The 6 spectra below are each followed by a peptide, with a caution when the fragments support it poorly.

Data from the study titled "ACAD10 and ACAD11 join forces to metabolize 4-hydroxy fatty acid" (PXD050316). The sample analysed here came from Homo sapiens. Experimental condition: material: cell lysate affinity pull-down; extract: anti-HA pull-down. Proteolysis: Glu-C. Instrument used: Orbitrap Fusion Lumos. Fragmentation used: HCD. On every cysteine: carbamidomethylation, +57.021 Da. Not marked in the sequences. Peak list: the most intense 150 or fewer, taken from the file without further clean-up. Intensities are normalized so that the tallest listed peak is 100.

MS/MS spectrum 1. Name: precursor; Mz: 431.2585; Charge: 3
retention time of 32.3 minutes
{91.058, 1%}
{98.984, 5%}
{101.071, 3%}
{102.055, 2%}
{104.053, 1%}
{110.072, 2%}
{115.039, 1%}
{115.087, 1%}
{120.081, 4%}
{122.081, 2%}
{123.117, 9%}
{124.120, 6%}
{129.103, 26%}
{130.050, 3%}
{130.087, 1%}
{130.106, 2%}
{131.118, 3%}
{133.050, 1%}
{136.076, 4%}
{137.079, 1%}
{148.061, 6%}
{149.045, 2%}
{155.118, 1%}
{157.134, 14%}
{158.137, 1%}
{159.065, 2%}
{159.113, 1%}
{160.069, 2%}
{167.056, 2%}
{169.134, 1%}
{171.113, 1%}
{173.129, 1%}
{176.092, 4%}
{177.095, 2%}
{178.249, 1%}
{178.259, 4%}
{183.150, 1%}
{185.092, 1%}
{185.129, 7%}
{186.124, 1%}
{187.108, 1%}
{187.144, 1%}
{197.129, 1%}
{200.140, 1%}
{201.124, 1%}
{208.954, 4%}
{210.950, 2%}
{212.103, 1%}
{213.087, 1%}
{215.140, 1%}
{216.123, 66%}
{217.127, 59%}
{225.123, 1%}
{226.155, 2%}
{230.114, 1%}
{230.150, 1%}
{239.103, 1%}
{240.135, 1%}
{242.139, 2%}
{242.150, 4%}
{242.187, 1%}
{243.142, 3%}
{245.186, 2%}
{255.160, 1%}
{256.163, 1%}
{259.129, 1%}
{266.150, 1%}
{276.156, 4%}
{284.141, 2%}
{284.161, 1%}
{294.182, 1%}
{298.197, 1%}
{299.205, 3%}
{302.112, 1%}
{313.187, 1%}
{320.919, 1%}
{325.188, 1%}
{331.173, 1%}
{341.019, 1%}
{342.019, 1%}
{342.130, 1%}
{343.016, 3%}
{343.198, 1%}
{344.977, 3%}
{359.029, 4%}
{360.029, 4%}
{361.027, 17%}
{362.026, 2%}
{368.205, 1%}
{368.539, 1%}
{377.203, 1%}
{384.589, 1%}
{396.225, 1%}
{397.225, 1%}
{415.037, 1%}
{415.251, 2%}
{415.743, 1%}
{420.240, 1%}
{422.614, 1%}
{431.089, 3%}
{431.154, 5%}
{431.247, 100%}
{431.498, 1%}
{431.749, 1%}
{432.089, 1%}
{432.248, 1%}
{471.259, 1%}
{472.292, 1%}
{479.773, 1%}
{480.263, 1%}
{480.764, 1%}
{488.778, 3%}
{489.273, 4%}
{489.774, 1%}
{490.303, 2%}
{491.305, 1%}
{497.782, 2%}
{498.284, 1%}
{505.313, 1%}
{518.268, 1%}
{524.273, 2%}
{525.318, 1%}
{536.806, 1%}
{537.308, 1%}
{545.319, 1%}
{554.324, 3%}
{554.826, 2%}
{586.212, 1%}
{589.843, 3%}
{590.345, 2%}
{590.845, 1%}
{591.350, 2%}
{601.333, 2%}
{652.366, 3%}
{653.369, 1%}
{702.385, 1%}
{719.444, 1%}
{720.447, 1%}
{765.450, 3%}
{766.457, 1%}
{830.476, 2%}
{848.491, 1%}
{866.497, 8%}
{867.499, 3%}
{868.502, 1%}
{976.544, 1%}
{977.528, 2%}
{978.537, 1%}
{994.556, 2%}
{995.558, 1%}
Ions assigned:
  101.07 Imm-Q
  102.06 Imm-E
  120.08 Imm-F
  130.05 y1-H2O
  148.06 y1
  157.13 a2
  158.14 a2 M+1
  185.13 b2
  259.13 y2-NH3
  276.16 y2
  313.19 int ALQ
  325.19 int LQT-H2O
  343.20 int LQT
  377.20 y3
  488.78 y8-H2O²⁺
  489.27 y8-NH3²⁺
  489.77 y8-NH3²⁺ M+1
  490.30 int TLKF
  491.31 int TLKF M+1
  497.78 y8²⁺
  498.28 y8²⁺ M+1
  505.31 int KFTK
  524.27 y4
  545.32 y9-H2O²⁺
  554.32 y9²⁺
  554.83 y9²⁺ M+1
  589.84 y10²⁺
  590.35 y10²⁺ M+1
  590.85 y10²⁺ M+2
  652.37 y5
  653.37 y5 M+1
  765.45 y6
  766.46 y6 M+1
  848.49 y7-H2O
  866.50 y7
  867.50 y7 M+1
  868.50 y7 M+2
  976.54 y8-H2O
  977.53 y8-NH3
  978.54 y8-NH3 M+1
  994.56 y8
  995.56 y8 M+1
Peptide matches:
1) LALQTLKFTKE (99%)

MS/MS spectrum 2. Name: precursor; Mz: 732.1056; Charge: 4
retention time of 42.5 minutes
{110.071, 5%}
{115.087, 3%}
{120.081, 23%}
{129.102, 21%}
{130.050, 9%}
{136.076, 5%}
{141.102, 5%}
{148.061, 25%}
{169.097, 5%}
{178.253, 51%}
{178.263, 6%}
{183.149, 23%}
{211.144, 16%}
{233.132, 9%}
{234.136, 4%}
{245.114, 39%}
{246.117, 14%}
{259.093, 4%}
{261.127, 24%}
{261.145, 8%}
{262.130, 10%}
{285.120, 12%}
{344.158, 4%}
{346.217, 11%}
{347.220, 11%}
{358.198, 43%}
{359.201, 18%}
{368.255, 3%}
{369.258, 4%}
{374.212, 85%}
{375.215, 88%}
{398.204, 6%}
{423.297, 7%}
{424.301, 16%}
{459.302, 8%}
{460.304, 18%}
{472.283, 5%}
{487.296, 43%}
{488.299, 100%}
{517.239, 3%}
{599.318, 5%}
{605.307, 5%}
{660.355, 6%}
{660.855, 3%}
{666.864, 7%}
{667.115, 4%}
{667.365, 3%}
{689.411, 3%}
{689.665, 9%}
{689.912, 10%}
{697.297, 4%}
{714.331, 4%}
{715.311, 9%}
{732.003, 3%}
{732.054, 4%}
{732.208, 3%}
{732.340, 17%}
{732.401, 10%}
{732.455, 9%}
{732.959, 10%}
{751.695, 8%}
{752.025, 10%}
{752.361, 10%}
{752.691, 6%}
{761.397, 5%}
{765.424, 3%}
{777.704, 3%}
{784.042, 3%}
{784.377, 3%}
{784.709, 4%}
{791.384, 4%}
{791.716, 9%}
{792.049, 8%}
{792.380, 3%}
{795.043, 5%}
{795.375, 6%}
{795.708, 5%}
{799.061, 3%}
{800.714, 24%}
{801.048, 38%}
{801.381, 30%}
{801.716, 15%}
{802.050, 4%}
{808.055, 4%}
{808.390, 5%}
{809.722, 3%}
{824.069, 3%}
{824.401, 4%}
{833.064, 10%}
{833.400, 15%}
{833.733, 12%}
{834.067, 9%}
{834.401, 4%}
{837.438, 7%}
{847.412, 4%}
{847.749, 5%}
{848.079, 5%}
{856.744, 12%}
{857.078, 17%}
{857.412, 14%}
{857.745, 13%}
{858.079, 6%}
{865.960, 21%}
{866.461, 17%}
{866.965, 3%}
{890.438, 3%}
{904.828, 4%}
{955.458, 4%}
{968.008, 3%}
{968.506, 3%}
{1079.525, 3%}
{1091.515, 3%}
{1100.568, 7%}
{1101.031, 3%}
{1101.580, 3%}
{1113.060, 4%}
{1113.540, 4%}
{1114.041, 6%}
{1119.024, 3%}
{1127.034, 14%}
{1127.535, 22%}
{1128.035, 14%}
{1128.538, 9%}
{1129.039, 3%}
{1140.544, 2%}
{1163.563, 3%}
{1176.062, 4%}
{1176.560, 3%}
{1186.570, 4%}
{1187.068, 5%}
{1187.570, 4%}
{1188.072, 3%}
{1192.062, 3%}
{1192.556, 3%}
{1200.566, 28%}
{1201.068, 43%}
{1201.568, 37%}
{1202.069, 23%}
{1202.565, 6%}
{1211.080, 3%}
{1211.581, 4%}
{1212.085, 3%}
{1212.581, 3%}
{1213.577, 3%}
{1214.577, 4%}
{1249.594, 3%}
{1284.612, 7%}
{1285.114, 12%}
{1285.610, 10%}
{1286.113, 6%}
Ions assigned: no ion series assigned
Peptide matches: no confident match

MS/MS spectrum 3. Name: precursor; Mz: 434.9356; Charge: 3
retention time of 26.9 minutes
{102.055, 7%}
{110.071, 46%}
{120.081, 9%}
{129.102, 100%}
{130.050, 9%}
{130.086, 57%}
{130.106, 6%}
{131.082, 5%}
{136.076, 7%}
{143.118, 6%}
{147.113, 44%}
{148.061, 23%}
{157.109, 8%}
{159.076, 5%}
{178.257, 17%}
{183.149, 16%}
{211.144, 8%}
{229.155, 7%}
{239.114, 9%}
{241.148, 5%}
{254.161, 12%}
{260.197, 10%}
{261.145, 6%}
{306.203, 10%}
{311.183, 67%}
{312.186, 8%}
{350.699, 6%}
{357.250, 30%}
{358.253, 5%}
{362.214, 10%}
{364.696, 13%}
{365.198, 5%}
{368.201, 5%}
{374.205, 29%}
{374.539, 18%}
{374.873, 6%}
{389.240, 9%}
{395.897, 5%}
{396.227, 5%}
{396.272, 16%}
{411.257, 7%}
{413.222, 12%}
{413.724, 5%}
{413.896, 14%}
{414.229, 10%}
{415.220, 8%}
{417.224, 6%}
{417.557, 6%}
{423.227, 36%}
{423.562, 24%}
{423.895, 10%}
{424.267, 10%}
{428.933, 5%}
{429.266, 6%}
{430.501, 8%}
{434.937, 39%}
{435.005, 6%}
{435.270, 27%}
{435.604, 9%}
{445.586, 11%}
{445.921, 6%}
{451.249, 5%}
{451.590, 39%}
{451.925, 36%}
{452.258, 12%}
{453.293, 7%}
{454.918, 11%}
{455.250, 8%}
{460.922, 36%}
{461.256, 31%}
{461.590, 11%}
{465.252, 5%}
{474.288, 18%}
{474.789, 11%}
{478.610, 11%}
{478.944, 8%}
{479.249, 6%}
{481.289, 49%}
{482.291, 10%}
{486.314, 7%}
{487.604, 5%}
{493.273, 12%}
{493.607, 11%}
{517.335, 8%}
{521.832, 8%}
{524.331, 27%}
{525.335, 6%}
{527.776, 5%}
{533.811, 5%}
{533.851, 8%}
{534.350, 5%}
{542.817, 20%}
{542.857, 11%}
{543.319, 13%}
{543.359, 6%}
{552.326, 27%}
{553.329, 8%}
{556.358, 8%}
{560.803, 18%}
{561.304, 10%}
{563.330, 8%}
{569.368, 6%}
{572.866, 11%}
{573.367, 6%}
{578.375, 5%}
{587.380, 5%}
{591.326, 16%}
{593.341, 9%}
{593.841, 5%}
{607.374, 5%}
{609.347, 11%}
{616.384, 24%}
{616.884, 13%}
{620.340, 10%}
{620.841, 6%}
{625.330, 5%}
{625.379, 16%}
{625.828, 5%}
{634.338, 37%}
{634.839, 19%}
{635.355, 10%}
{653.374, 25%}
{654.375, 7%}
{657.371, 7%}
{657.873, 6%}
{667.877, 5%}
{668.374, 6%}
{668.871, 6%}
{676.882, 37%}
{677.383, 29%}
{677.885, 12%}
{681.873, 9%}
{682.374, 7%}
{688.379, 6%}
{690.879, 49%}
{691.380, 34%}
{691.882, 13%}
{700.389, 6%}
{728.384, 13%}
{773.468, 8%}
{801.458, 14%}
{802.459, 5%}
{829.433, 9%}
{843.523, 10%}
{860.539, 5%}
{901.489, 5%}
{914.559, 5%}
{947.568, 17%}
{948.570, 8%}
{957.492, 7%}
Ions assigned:
  102.06 Imm-E
  130.05 y1-H2O
  131.08 a2
  148.06 y1
  159.08 b2
  261.15 y2
  389.24 y3
  411.26 y10³⁺
  428.93 parent-H2O³⁺
  429.27 parent-H2O³⁺ M+1
  434.94 parent³⁺
  435.27 parent³⁺ M+1
  435.60 parent³⁺ M+2
  517.34 y4
  521.83 b9²⁺
  556.36 b5
  569.37 b10-H2O²⁺
  572.87 y9²⁺
  573.37 y9²⁺ M+1
  578.38 b10²⁺
  607.37 y10-H2O²⁺
  616.38 y10²⁺
  616.88 y10²⁺ M+1
  914.56 b8
Peptide matches:
1) ASLRKMVKKIE (90%)

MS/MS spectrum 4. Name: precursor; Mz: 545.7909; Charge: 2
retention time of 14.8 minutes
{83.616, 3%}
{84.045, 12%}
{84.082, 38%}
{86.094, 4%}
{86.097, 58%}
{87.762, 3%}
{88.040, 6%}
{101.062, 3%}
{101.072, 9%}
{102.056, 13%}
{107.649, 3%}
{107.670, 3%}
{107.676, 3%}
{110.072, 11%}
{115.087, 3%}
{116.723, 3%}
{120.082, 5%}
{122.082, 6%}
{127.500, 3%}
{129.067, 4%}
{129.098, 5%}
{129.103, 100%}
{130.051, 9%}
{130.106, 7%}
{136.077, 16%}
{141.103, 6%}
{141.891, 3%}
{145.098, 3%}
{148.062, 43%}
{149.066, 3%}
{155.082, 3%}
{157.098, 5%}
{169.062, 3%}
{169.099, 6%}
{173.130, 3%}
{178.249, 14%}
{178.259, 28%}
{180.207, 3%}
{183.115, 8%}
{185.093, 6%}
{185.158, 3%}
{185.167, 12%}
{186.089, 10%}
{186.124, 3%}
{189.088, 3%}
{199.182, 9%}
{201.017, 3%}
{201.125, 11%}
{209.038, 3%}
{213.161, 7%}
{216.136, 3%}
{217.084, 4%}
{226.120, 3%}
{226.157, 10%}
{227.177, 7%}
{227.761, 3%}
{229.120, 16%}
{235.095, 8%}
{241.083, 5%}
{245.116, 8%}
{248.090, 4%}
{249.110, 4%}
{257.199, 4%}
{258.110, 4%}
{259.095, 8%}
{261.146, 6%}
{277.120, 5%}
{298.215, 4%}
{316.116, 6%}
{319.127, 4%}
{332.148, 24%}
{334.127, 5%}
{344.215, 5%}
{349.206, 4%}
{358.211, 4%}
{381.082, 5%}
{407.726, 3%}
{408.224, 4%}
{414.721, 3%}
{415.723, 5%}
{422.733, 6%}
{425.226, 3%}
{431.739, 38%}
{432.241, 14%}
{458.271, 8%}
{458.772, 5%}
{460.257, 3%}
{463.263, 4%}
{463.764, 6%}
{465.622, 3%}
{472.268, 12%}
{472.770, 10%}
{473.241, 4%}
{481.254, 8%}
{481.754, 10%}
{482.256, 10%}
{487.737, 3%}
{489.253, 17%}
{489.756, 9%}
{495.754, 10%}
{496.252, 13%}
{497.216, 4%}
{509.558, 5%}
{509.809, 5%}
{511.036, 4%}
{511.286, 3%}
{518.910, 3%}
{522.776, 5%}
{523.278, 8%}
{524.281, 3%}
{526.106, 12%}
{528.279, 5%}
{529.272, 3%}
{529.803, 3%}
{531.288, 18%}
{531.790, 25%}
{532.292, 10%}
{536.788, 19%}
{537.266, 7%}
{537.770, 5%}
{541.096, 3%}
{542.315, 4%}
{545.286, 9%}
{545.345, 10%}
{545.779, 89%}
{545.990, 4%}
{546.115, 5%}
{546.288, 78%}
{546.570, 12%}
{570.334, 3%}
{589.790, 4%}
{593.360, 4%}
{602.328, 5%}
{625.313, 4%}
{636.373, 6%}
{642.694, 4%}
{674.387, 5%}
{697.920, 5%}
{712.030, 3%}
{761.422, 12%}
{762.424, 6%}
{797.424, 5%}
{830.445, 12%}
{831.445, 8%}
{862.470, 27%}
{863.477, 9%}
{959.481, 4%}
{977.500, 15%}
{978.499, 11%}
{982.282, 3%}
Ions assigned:
  84.05 Imm-E-H2O
  84.08 Imm-K-NH3
  86.10 Imm-L/I
  88.04 Imm-D
  102.06 Imm-E
  130.05 y1-H2O
  148.06 y1
  149.07 y1 M+1
  201.13 a2
  229.12 b2
  261.15 y2
  415.72 b7²⁺
  422.73 y7-H2O²⁺
  431.74 y7²⁺
  432.24 y7²⁺ M+1
  463.26 b8-H2O²⁺
  472.27 b8²⁺
  472.77 b8²⁺ M+1
  489.25 y8²⁺
  489.76 y8²⁺ M+1
  536.79 parent-H2O²⁺
  674.39 y5
  761.42 y6
  762.42 y6 M+1
  830.45 b7
  831.45 b7 M+1
  862.47 y7
  863.48 y7 M+1
  959.48 y8-H2O
  977.50 y8
  978.50 y8 M+1
Peptide matches:
1) LDTSERKIE (95%)

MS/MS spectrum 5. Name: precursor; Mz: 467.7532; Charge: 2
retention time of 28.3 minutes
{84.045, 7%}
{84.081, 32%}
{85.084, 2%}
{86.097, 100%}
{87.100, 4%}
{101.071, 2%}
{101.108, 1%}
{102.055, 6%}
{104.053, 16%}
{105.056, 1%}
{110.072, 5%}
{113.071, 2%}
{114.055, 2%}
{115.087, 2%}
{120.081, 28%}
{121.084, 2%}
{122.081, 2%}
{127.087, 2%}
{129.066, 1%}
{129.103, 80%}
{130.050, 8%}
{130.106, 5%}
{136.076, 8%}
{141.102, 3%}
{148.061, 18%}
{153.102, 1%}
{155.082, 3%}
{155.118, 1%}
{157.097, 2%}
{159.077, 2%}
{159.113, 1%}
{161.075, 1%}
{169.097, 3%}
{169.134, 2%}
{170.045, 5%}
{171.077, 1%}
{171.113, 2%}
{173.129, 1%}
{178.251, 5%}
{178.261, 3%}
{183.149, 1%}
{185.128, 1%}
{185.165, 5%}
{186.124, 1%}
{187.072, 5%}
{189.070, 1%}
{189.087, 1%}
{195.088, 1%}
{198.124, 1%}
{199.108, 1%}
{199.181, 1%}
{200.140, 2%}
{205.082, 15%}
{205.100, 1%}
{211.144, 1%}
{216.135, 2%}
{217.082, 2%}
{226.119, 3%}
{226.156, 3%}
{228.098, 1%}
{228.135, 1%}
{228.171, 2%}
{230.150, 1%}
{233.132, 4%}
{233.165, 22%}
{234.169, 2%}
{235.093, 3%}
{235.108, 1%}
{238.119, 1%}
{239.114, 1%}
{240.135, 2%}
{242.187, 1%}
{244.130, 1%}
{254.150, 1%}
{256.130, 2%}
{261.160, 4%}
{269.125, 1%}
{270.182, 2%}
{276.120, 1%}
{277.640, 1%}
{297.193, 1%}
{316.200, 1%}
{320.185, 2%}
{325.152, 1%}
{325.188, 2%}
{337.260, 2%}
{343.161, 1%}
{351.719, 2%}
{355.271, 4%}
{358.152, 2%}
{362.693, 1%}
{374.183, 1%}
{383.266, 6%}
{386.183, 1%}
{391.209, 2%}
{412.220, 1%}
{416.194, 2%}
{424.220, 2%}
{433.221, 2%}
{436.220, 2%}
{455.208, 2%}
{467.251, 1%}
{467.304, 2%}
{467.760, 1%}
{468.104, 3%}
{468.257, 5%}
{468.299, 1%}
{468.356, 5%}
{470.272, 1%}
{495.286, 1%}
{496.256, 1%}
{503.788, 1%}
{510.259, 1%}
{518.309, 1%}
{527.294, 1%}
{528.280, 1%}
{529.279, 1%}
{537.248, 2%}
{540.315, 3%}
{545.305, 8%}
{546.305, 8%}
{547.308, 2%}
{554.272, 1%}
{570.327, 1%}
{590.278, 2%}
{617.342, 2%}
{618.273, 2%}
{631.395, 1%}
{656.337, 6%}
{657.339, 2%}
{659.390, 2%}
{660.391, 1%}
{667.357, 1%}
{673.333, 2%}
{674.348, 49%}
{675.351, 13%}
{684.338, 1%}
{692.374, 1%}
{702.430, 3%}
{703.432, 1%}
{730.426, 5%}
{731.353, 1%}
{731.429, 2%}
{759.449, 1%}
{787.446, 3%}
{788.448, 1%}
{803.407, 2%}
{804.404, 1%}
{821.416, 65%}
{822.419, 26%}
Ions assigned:
  84.05 Imm-E-H2O
  86.10 Imm-L/I
  87.10 Imm-L/I M+1
  101.07 int AG-CO
  102.06 Imm-E
  120.08 Imm-F
  121.08 Imm-F M+1
  129.07 int AG
  130.05 y1-H2O
  148.06 y1
  185.13 int IA
  187.07 y2-H2O
  205.08 y2
  233.17 a2
  234.17 a2 M+1
  261.16 b2
  276.12 y3
  433.22 int FER
  470.27 int ERIA
  527.29 y5-H2O
  528.28 y5-NH3
  529.28 b4-NH3
  545.31 y5
  546.31 int FERI
  547.31 int FERI M+1
  631.40 a5
  656.34 y6-H2O
  657.34 y6-H2O M+1
  659.39 b5
  660.39 b5 M+1
  674.35 y6
  675.35 y6 M+1
  702.43 a6
  703.43 a6 M+1
  730.43 b6
  731.43 b6 M+1
  759.45 a7
  787.45 b7
  788.45 b7 M+1
  803.41 y7-H2O
  804.40 y7-H2O M+1
  821.42 y7
  822.42 y7 M+1
Peptide matches:
1) IFERIAGE (90%)

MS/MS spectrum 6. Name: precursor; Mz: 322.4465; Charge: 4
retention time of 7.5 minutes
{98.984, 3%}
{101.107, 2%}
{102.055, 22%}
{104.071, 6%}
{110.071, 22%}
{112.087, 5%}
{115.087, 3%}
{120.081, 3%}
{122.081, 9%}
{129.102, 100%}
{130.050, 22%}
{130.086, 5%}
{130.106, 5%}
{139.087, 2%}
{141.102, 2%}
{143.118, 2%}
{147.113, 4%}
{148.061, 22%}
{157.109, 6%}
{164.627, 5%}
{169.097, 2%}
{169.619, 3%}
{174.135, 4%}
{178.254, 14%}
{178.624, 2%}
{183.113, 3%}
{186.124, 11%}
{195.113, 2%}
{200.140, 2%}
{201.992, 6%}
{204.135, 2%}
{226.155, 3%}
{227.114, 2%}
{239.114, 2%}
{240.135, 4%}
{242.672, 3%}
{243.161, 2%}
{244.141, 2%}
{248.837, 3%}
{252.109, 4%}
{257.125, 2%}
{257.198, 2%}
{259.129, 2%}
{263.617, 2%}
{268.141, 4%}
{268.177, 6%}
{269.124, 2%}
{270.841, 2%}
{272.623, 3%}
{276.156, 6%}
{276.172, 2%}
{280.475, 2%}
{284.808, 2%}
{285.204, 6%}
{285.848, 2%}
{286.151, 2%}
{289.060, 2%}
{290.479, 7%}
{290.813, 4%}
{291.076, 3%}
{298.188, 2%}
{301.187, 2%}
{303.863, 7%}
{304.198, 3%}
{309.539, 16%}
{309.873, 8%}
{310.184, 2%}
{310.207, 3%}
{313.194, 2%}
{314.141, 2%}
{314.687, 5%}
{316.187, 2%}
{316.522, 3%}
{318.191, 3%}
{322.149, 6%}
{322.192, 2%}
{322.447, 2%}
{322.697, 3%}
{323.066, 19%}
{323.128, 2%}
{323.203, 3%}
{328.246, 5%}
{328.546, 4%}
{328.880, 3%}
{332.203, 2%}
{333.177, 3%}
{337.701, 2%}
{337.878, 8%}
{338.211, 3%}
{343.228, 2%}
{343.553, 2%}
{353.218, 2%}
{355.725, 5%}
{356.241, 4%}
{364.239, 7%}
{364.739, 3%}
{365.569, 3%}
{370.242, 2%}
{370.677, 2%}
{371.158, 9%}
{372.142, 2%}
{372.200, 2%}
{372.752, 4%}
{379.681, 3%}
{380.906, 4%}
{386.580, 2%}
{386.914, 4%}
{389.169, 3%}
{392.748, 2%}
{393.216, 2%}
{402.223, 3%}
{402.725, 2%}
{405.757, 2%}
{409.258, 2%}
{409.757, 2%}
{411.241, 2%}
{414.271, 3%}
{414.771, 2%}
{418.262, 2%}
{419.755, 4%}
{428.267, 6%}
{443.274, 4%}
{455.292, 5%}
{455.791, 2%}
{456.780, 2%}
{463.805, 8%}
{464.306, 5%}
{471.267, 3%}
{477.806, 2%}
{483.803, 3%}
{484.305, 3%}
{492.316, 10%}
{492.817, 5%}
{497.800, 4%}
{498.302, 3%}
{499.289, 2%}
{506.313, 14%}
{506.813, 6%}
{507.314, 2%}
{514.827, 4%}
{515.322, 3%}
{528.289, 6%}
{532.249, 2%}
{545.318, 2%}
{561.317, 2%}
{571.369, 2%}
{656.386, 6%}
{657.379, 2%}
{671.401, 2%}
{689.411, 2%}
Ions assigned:
  101.11 Imm-K
  102.06 Imm-E
  112.09 Imm-R-NH3
  130.05 y1-H2O
  148.06 y1
  169.62 b3-H2O²⁺
  178.62 b3²⁺
  242.67 b4²⁺
  243.16 b6³⁺
  259.13 y2-NH3
  268.18 b2-NH3
  276.16 y2
  285.20 b2
  285.85 b7³⁺
  318.19 parent-NH3⁴⁺
  322.45 parent⁴⁺
  328.25 a3
  333.18 y3
  337.88 b9³⁺
  338.21 b9³⁺ M+1
  355.73 b6-NH3²⁺
  356.24 b3
  364.24 b6²⁺
  364.74 b6²⁺ M+1
  372.20 int SRQ
  393.22 y7-H2O²⁺
  402.22 y7²⁺
  402.73 y7²⁺ M+1
  419.76 b7-NH3²⁺
  428.27 b7²⁺
  443.27 int AKSR
  471.27 int SRQV
  477.81 b8²⁺
  497.80 b9-NH3²⁺
  498.30 b9-NH3²⁺ M+1
  506.31 b9²⁺
  506.81 b9²⁺ M+1
  507.31 b9²⁺ M+2
  571.37 b5
Peptide matches:
1) RKAKSRQVGKE (99%)